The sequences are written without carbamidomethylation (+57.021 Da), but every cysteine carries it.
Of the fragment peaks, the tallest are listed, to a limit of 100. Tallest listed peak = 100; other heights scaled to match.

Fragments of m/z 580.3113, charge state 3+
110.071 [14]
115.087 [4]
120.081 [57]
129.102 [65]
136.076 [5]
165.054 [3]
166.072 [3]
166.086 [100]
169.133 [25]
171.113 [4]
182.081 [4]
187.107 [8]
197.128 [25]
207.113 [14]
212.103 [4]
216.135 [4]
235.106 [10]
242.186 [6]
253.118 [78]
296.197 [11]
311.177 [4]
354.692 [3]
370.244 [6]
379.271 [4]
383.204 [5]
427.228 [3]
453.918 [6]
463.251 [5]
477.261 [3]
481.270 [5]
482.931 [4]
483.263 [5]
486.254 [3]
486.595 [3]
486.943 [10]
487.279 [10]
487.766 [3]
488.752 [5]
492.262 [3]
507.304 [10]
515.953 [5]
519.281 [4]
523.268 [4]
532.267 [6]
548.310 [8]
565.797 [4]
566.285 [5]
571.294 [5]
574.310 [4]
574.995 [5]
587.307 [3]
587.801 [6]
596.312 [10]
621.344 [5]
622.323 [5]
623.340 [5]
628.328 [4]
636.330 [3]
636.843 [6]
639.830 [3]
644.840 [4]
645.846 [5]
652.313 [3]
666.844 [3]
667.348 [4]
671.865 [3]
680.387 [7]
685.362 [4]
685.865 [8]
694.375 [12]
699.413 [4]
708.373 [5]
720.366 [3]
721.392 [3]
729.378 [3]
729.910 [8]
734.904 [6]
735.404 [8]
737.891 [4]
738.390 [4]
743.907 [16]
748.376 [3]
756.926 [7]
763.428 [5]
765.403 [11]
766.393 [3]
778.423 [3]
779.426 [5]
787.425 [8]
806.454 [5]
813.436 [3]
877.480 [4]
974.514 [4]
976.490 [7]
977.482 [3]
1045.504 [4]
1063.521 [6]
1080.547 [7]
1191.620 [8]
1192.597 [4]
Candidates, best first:
1) LKQHNSGPNSKPVVSF (prob. 0.99)
PTMs: none | Chemical formula: C77H123N23O23 | Matched intensity: 66% | Cleavages seen: 14 of 15 | Precursor neutral mass: 1737.912 Da | Residues whose order the peaks leave open: L1-K2
Annotated peaks: y1 166.086; y2 253.118; y5 548.310; y7 763.428; y8 877.480; y9 974.514; y9++ 487.766; b2 242.186; b3 370.244; b4 507.304; b5 621.344; b5++ 311.177; b6 708.373; b6++ 354.692; b7 765.403; b7++ 383.204; b9 976.490; b9++ 488.752; b10 1063.521; b10++ 532.267; b11 1191.620; b11++ 596.312; b12++ 644.840; b13++ 694.375; b14++ 743.907; b15++ 787.425; y2-H2O 235.106; b7-NH3 748.376; b10-H2O 1045.504; b10-H2O++ 523.268; b11-H2O++ 587.307; b11-NH3++ 587.801; b12-NH3++ 636.330; b13-H2O++ 685.362; b13-NH3++ 685.865; b14-H2O++ 734.904; b14-NH3++ 735.404; b15-H2O++ 778.423; a6 680.387; prec-H2O+++ 574.310; internal PV-CO 169.133; internal VS 187.107; internal PV 197.128; internal PN 212.103; internal SK 216.135; internal PVV 296.197; internal PNSK 427.228; immonium H 110.071; immonium F 120.081

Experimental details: Species sampled: Homo sapiens. Sample conditions: material: prefrontal cortex, sarkosyl-insoluble filament extract; clinical group: FTLD-TDP type C; extract: sarkosyl-insoluble, chymotrypsin digest; fraction: 4. The proteins underwent chymotrypsin digestion. The instrument was Q Exactive Plus, and the fragmentation method was HCD.